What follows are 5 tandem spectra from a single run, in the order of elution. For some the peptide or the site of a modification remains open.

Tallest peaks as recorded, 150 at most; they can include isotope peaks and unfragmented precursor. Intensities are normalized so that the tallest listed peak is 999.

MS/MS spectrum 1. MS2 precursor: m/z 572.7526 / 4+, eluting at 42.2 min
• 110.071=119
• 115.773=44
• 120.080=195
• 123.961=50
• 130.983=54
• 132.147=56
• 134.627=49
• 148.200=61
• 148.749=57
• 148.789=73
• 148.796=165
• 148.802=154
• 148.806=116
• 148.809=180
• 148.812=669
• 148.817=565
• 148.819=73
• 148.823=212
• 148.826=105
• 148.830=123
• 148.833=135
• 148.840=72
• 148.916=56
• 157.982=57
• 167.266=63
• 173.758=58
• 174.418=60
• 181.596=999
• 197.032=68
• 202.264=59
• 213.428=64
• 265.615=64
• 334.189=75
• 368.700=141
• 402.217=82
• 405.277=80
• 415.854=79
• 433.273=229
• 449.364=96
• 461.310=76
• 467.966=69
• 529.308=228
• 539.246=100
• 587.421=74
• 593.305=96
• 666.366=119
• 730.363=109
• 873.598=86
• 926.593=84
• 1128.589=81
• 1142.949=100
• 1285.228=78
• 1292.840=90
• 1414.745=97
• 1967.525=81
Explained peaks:
593.305	y5
730.363	y6
433.273	b2
529.308	y5-CH4SO
666.366	y6-CH4SO
405.277	a2
110.071	immonium H
120.080	immonium F
132.147	tag reporter
Suggested sequence: [TMTpro]-GAFSDS[Phospho]EDIDHHSLM[Oxidation]AR [0.45]; or [TMTpro]-GAFS[Phospho]DSEDIDHHSLM[Oxidation]AR [0.15]

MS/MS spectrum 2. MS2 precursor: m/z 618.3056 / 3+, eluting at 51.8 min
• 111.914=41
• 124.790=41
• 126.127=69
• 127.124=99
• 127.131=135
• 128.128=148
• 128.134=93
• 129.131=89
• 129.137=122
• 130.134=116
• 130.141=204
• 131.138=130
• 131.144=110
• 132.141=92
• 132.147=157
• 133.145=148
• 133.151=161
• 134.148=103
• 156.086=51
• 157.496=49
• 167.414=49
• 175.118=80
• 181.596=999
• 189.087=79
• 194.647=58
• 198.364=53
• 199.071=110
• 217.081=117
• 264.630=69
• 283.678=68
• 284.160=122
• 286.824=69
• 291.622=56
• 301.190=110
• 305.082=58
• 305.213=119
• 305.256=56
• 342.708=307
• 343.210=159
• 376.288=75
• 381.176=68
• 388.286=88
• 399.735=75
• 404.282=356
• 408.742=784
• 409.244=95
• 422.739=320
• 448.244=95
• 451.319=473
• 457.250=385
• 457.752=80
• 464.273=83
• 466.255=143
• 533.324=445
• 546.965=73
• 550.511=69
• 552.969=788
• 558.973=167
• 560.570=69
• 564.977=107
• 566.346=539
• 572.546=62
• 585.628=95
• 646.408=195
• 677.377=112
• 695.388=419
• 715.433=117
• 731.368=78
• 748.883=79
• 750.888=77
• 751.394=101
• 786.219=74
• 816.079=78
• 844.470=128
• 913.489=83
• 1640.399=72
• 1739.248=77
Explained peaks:
451.319	y1
566.346	y2
283.678	y2 2+
695.388	y3
404.282	b1
533.324	b2
646.408	b3
677.377	y3-H2O
715.433	b4-H3PO4
844.470	b5-H3PO4
376.288	a1
305.213	cleaved tag
126.127	tag reporter
127.124	tag reporter
127.131	tag reporter
128.128	tag reporter
128.134	tag reporter
129.131	tag reporter
129.137	tag reporter
130.134	tag reporter
130.141	tag reporter
131.138	tag reporter
131.144	tag reporter
132.141	tag reporter
132.147	tag reporter
133.145	tag reporter
133.151	tag reporter
134.148	tag reporter
Suggested sequence: [TMTpro]-VELS[Phospho]ESEEDK[TMTpro] [0.98]
Share of listed intensity explained: 41%
Backbone bonds with an ion: 6 of 9

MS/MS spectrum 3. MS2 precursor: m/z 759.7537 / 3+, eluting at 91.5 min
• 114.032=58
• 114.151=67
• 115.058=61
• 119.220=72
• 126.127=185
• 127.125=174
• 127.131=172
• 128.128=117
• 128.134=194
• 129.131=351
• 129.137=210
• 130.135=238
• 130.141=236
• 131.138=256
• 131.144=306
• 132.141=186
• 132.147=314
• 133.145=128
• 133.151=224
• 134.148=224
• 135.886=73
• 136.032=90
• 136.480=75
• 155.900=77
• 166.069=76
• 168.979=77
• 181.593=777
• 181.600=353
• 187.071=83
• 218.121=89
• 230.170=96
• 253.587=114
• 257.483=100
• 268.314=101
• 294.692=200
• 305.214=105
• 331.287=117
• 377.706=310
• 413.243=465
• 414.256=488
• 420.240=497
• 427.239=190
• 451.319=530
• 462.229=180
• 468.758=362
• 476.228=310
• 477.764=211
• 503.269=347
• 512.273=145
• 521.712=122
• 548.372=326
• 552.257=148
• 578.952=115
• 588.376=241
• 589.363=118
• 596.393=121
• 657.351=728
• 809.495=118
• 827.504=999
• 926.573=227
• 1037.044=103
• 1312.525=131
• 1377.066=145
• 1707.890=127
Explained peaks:
451.319	y1
588.376	y2
294.692	y2 2+
827.504	y5
414.256	y5 2+
926.573	y6
420.240	b1
657.351	b4-H3PO4
305.214	cleaved tag
126.127	tag reporter
127.125	tag reporter
127.131	tag reporter
128.128	tag reporter
128.134	tag reporter
129.131	tag reporter
129.137	tag reporter
130.135	tag reporter
130.141	tag reporter
131.138	tag reporter
131.144	tag reporter
132.141	tag reporter
132.147	tag reporter
133.145	tag reporter
133.151	tag reporter
134.148	tag reporter
Suggested sequence: [TMTpro]-DPAS[Phospho]PVTSLVVPAAHK[TMTpro] [0.90]
Share of listed intensity explained: 53%
Backbone bonds with an ion: 5 of 15

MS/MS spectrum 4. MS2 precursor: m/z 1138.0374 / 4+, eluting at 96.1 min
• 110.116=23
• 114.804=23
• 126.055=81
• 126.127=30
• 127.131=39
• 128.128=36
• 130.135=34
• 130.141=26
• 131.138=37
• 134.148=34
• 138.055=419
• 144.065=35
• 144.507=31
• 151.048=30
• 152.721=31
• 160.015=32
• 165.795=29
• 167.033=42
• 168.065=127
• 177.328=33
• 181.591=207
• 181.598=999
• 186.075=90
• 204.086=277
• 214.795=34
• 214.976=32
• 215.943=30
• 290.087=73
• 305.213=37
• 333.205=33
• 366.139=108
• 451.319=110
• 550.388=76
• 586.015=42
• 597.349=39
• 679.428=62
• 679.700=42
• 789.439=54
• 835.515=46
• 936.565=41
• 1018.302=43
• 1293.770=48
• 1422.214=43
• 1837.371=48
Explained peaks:
451.319	y1
550.388	y2
679.428	y3
835.515	y5
936.565	y6
789.439	b5
305.213	cleaved tag
126.127	tag reporter
127.131	tag reporter
128.128	tag reporter
130.135	tag reporter
130.141	tag reporter
131.138	tag reporter
134.148	tag reporter
Suggested sequence: [TMTpro]-VQGEAVSNIQENTQT[Phospho]PTVQEESEEEEVDETGVEVK[TMTpro] [0.20]; or [TMTpro]-VQGEAVS[Phospho]NIQENTQTPTVQEESEEEEVDETGVEVK[TMTpro] [0.15]; or [TMTpro]-VQGEAVSNIQENTQTPTVQEES[Phospho]EEEEVDETGVEVK[TMTpro] [0.10]; or [TMTpro]-VQGEAVSNIQENT[Phospho]QTPTVQEESEEEEVDETGVEVK[TMTpro] [0.05]

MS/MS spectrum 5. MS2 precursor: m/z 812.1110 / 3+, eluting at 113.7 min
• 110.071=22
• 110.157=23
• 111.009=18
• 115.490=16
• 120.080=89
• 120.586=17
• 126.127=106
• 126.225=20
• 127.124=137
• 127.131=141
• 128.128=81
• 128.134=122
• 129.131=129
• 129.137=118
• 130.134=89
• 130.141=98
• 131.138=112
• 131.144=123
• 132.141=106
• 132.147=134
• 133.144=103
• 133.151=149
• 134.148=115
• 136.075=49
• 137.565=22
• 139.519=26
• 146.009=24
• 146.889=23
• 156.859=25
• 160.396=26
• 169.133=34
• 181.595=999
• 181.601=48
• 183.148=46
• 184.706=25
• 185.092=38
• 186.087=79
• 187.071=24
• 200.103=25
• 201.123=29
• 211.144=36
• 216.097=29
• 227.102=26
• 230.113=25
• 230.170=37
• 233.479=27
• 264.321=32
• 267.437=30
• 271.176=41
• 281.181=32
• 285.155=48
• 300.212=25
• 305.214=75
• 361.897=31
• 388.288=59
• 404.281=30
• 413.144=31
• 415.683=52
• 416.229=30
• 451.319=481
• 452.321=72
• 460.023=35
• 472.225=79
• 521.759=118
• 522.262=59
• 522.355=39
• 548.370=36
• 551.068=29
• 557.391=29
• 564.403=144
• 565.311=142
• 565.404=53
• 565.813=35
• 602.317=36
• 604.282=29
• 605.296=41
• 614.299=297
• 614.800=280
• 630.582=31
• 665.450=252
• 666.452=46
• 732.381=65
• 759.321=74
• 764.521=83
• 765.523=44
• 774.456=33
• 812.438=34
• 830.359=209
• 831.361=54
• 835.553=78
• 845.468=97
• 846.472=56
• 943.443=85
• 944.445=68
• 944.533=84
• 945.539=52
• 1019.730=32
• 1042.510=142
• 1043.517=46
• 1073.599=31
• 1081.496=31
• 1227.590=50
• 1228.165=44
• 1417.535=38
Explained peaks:
451.319	y1
564.403	y2
665.450	y3
764.521	y4
835.553	y5
759.321	b4
830.359	b5
943.443	b6
1042.510	b7
1227.590	b9
732.381	b5-H3PO4
845.468	b6-H3PO4
944.533	b7-H3PO4
200.103	GAA internal
285.155	VQG internal
305.214	cleaved tag
126.127	tag reporter
127.124	tag reporter
127.131	tag reporter
128.128	tag reporter
128.134	tag reporter
129.131	tag reporter
129.137	tag reporter
130.134	tag reporter
130.141	tag reporter
131.138	tag reporter
131.144	tag reporter
132.141	tag reporter
132.147	tag reporter
133.144	tag reporter
133.151	tag reporter
134.148	tag reporter
452.321	y1 isotope
565.404	y2 isotope
666.452	y3 isotope
765.523	y4 isotope
831.361	b5 isotope
846.472	b6-H3PO4 isotope
944.445	b6 isotope
945.539	b7-H3PO4 isotope
1043.517	b7 isotope
Suggested sequence: [TMTpro]-S[Phospho]TGEALVQGLMGAAVTLK[TMTpro] [0.55]; or [TMTpro]-ST[Phospho]GEALVQGLMGAAVTLK[TMTpro] [0.40]

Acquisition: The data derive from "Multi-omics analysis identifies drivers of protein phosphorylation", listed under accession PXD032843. Sample origin: Mus musculus. Sample details: strain: Collaborative Cross strains (mixed in multiplex); material: heart; treatment: fasted 6 hours; extract: Fe-NTA phosphopeptide enrichment; multiplexed samples: male and female mice of 58 Collaborative Cross strains plus pooled reference. Digested with trypsin. Fragmentation: HCD.